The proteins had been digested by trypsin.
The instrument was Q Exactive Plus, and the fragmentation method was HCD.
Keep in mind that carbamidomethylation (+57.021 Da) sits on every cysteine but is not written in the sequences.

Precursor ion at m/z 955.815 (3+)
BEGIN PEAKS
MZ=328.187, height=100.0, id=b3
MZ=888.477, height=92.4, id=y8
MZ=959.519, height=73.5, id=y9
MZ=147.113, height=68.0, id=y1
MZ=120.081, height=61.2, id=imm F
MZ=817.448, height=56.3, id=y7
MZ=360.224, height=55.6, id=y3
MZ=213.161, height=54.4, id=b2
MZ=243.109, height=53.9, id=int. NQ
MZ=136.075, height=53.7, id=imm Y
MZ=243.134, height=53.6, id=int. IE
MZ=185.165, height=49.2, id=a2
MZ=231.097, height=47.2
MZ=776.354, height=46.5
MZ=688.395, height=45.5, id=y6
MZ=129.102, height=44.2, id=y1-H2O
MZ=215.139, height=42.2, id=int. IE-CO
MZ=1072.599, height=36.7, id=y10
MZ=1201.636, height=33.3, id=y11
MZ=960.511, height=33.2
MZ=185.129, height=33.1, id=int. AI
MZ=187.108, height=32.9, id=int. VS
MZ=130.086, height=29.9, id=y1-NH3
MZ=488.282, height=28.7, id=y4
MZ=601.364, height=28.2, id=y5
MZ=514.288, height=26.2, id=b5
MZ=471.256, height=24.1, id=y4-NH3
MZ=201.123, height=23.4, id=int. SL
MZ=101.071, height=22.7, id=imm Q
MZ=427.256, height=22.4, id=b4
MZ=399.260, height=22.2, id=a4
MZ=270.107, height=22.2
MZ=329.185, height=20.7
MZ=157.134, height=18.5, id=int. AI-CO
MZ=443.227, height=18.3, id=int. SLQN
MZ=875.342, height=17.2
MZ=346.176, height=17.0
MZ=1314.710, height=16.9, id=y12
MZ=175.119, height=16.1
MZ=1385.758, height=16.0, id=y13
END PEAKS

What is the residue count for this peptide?
Length: 27 residues.

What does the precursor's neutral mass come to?
2864.423 Da, where the mass equals 3 times (m/z − 1.00728).

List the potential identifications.
1. LVDVSYGGENGFNQAIELAAESLQNVK - 0.99

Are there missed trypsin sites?
No.